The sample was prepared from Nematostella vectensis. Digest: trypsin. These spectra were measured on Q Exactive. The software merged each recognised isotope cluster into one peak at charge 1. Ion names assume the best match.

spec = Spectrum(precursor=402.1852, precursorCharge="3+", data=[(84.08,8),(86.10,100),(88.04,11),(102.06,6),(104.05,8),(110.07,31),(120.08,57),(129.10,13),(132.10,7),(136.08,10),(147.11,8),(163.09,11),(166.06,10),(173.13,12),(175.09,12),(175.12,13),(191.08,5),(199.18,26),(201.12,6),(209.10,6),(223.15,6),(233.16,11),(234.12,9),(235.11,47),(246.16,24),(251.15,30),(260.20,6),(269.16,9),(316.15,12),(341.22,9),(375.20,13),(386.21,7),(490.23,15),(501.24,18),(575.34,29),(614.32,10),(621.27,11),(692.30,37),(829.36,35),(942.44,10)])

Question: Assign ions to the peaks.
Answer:
* 86.10 = Imm-L/I
* 88.04 = a1
* 102.06 = Imm-E
* 104.05 = Imm-M
* 110.07 = Imm-H
* 120.08 = Imm-F
* 175.12 = y1
* 209.10 = int. HA
* 223.15 = int. LH-CO
* 235.11 = a2
* 246.16 = y2
* 251.15 = int. LH
* 375.20 = y3
* 490.23 = y4
* 621.27 = y5
* 692.30 = y6
* 829.36 = y7
* 942.44 = y8

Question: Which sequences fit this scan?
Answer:
* DFLHAMDEAR (almost certain, 99%)